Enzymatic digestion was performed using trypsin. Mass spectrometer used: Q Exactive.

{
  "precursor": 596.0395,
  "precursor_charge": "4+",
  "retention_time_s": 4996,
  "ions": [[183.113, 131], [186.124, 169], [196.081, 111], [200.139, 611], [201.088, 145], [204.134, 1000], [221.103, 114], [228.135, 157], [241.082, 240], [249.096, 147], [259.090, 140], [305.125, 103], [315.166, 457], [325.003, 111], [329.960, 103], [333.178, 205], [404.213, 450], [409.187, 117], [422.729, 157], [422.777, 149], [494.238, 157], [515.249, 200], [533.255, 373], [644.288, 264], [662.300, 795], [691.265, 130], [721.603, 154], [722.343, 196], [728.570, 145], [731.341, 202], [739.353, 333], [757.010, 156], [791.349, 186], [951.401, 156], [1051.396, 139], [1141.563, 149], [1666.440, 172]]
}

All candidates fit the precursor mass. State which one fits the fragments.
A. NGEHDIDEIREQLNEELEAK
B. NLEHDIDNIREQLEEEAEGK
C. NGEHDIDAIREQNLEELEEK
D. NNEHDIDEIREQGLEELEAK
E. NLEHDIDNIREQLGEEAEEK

B. Matches (b and y ions) = 0 for A, 11 for B, 0 for C, 0 for D and 6 for E.

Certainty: 90%
Matched peaks: 204.134 y2; 333.178 y3; 404.213 y4; 533.255 y5; 662.300 y6; 791.349 y7; 228.135 b2; 494.238 b4; 722.343 b6; 951.401 b8; 739.353 b12^2; 186.124 y2-H2O; 315.166 y3-H2O; 515.249 y5-H2O; 644.288 y6-H2O; 200.139 a2; 201.088 int. EA; 241.082 int. EE-H2O; 259.090 int. EE